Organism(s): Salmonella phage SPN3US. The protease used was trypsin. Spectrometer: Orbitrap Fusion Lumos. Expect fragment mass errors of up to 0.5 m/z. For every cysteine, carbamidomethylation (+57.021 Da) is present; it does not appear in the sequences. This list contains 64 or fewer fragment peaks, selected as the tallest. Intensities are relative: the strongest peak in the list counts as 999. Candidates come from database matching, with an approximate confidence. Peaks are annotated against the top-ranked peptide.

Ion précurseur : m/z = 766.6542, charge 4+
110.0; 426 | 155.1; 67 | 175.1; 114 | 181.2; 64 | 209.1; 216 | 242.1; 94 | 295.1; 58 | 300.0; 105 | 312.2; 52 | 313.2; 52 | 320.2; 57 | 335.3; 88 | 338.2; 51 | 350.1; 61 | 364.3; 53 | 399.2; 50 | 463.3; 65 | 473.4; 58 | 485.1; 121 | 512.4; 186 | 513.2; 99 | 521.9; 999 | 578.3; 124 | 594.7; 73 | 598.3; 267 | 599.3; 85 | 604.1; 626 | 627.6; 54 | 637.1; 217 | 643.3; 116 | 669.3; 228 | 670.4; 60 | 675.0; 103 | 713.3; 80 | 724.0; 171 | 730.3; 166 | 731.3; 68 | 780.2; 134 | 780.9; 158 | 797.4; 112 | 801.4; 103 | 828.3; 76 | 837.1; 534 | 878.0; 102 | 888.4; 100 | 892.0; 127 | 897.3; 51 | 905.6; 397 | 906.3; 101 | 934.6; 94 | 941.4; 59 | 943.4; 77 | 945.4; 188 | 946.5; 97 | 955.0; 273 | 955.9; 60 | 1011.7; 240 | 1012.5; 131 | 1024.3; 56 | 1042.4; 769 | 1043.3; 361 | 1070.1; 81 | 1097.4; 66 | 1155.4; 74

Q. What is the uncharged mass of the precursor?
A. 3062.588 Da, i.e. (m/z − 1.00728) × 4.

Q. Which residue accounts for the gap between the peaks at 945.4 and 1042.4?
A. The difference is 97.0, which corresponds to proline (P), residue mass 97.1.

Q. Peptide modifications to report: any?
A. No, there is none to report.

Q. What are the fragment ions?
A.
- 110.0: immonium H
- 175.1: y1
- 181.2: a2
- 209.1: b2
- 295.1: y2-NH3
- 300.0: b5++
- 312.2: y2
- 320.2: b3-H2O
- 335.3: b6++
- 338.2: b3
- 399.2: b7++
- 463.3: b8++
- 473.4: y9++
- 485.1: b4
- 512.4: y4
- 521.9: y10++
- 578.3: y11++
- 598.3: b5
- 599.3: b5 isotope
- 604.1: b16+++
- 637.1: b17+++
- 643.3: y5
- 669.3: b6
- 670.4: b6 isotope
- 713.3: y6-NH3
- 724.0: b13++
- 730.3: y6
- 731.3: y6 isotope
- 780.2: b14++ or b7-NH3
- 797.4: b7
- 801.4: y7
- 837.1: b15++
- 878.0: y16++
- 888.4: y8
- 905.6: b16++
- 934.6: y17++
- 945.4: y9
- 946.5: y9 isotope
- 955.0: b17++
- 1011.7: b18++
- 1042.4: y10
- 1043.3: y10 isotope
- 1070.1: y20++
- 1097.4: b10
- 1155.4: y11

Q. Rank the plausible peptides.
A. HAEFLAQQDGVIHLLHVLPGSASMSLHR [near certain]

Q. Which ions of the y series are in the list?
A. y1, y2, y4, y5, y6, y7, y8, y9, y10, y11, y16, y17 and y20.

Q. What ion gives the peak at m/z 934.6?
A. m/z 934.6 is assigned as y17++, that is, the last 17 residues (IHLLHVLPGSASMSLHR), charge 2+.